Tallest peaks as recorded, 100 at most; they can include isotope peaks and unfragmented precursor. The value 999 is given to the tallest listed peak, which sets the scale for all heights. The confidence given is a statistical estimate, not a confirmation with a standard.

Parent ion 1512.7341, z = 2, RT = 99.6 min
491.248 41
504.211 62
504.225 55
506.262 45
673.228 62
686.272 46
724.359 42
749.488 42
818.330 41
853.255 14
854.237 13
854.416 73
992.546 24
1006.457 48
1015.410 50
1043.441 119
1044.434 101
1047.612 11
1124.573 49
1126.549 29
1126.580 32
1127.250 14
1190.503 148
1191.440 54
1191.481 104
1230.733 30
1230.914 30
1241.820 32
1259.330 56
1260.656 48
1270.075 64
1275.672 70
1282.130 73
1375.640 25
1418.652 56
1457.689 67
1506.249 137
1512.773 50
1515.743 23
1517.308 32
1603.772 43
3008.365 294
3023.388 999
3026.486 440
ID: FTQFSLETGILADNIAIFPQNAEC(+57.02)PEV (60%)
Marked peaks:
y4 504.211
y7 +NAE 818.330
y9 +PQ 1043.441
y10 +F 1190.503
b6 724.359
b10 1124.573
y6-H2O 686.272

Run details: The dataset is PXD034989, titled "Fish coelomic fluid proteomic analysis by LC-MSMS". Proteolysis: trypsin. Source instrument: timsTOF Pro.